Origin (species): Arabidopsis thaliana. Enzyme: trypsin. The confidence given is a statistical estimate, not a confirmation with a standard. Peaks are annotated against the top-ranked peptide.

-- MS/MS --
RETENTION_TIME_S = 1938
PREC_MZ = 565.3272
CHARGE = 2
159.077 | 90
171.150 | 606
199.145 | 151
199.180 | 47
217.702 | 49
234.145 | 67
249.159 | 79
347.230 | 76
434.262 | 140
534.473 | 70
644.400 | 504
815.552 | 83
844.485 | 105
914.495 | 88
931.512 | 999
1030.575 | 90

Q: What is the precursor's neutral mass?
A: The value is 1128.640 Da, the product of (m/z − 1.00728) and 2.

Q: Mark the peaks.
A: 931.512 [y9], 171.150 [a2], 644.400 [y6], 199.145 [b2], 434.262 [y4], 844.485 [y8], 1030.575 [y10], 159.077 [SA internal], 347.230 [y3], 234.145 [y2]

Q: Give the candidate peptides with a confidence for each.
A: VVSAEPISLSK [99%]

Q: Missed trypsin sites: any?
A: Zero missed sites.

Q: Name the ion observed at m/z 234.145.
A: The annotation at m/z 234.145 is y2, which stands for the last 2 residues (SK), charge 1+.